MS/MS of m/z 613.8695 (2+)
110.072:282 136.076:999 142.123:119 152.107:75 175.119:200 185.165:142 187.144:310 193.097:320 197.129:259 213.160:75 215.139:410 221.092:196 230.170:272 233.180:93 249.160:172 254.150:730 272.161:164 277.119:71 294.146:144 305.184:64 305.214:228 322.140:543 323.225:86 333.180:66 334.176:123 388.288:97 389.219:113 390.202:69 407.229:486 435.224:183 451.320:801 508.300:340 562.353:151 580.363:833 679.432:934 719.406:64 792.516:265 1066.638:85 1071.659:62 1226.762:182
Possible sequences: {"LTGYIVEK(tmtpro)": "50%", "ITGYIVEK(tmtpro)": "50%"}
Mass alone cannot separate the I and L versions.
Observed mass: 1225.724 Da
Fragment matches under the best match:
110.072 282 unknown
136.076 999 Y immonium
142.123 119 unknown
152.107 75 unknown
175.119 200 unknown
185.165 142 internal-IV-CO
187.144 310 a2
193.097 320 internal-GY-CO
197.129 259 b2-H2O
213.160 75 internal-IV
215.139 410 b2
221.092 196 internal-GY
230.170 272 unknown
233.180 93 unknown
249.160 172 unknown
254.150 730 b3-H2O
272.161 164 b3
277.119 71 unknown
294.146 144 unknown
305.184 64 unknown
305.214 228 whole tag
322.140 543 internal-TGY
323.225 86 unknown
333.180 66 unknown
334.176 123 internal-GYI
388.288 97 unknown
389.219 113 unknown
390.202 69 unknown
407.229 486 a4
435.224 183 b4
451.320 801 y1
508.300 340 unknown
562.353 151 y2-H2O
580.363 833 y2
679.432 934 y3
719.406 64 unknown
792.516 265 y4
1066.638 85 unknown
1071.659 62 unknown
1226.762 182 unknown

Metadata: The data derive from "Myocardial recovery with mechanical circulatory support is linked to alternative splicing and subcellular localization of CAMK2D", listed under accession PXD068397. The sample was prepared from Homo sapiens. Enzymatic digestion was performed using trypsin. Acquisition was done on Q Exactive HF-X. Fragment m/z values are singly charged equivalents where a charge could be assigned, and as recorded otherwise.